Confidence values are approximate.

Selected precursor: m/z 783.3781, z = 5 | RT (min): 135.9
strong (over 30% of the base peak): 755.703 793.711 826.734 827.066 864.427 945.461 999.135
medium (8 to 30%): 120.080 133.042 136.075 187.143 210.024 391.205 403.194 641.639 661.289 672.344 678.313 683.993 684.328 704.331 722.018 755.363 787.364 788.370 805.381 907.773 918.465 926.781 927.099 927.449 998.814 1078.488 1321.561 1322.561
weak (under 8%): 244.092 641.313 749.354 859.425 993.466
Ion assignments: 672.344 y11²⁺; 641.313 y16³⁺; 683.993 y17³⁺ +Q; 755.363 y19³⁺ +TL; 793.711 y20³⁺ +D; 826.734 y21³⁺ +V; 864.427 y22³⁺ +L; 945.461 y25³⁺ +GGE; 998.814 y26³⁺ +C(cam); 391.205 b3 +AYR; 704.331 b6 +PSE; 805.381 b7 +T; 403.194 b7²⁺; 918.465 b8 +L; 1078.488 b9 +C(cam); 1321.561 b12 +GGE; 661.289 b12²⁺; 787.364 b7-H2O; 788.370 b7-NH3; 244.092 int(GGE); 120.080 imm(F); 133.042 imm(C(cam)); 136.075 imm(Y); 684.328 y17³⁺ 13C; 755.703 y19³⁺ 13C; 827.066 y21³⁺ 13C; 1322.561 b12 13C
Proposed sequence: AYRPSETLC(cam)GGELVDTLQFVC(cam)GDRGFYFSRPASR with an M+1 precursor 0.90
Elemental formula: C171H259N49O53S2 | Theoretical neutral mass: 3910.8519 Da | Order taken from the database: A1-R3, P4-E6, G10-E12, T16-L17, F19-D23, R24-R34

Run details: Sample origin: Homo sapiens. A method paper presenting a Bayesian model for differential expression in labelling-based quantitative proteomics, which analyses peptide-level ratios. These runs belong to a benchmark in which the UPS1 standard protein mixture was spiked in at different amounts, so the differential expression states are known. The sample: material: UPS1 protein standard spike-in; dose: 600 fmol UPS1; method: Q Exactive shotgun LC-MS/MS. Acquired with HCD fragmentation.